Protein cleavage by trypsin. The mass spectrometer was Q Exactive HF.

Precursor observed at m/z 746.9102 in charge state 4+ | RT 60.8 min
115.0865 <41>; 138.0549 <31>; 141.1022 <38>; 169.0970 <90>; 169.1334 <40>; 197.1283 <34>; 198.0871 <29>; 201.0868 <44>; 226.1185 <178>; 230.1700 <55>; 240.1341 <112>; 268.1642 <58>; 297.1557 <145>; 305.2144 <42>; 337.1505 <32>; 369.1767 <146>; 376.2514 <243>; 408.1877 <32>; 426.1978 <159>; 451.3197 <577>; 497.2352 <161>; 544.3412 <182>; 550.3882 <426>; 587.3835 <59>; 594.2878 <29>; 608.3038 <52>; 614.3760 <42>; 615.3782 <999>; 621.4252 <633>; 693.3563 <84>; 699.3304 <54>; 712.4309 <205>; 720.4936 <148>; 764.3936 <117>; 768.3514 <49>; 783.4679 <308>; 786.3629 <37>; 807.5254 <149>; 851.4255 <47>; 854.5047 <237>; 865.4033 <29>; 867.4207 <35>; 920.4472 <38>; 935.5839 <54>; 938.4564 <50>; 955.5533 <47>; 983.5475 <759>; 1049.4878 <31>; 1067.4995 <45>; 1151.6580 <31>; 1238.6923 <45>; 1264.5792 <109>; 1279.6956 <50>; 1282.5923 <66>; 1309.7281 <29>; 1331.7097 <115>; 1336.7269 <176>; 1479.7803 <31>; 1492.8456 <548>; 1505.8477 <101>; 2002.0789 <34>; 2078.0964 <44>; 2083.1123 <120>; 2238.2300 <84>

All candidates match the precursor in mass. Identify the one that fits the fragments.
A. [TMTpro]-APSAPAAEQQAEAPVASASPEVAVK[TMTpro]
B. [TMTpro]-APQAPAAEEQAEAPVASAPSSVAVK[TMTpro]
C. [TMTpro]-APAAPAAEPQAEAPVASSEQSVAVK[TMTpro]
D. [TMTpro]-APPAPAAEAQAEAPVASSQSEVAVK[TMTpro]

Pick C, [TMTpro]-APAAPAAEPQAEAPVASSEQSVAVK[TMTpro]. Match counts for b and y ions: 5 for A, 6 for B, 20 for C and 11 for D.

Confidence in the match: high
Marked peaks:
* 141.10 = internal PA-28
* 169.10 = internal PA
* 169.13 = internal PV-28
* 197.13 = internal PV
* 201.09 = internal AE
* 226.12 = internal PQ
* 240.13 = internal PAA
* 268.16 = internal APV
* 297.16 = internal PQA
* 305.21 = intact tag
* 369.18 = internal PAAE
* 376.25 = b1
* 426.20 = internal AEPQ
* 451.32 = y1
* 497.24 = internal PQAEA
* 544.34 = b3
* 550.39 = y2
* 587.38 = a4
* 594.29 = internal PAAEPQ
* 615.38 = b4
* 621.43 = y3
* 712.43 = b5
* 720.49 = y4
* 783.47 = b6
* 807.53 = y5
* 854.50 = b7
* 935.58 = y6
* 955.55 = a8
* 983.55 = b8
* 1151.66 = y8
* 1238.69 = y9
* 1279.70 = b11
* 1309.73 = y10
* 1479.78 = b13
* 1505.85 = y12
* 2002.08 = y17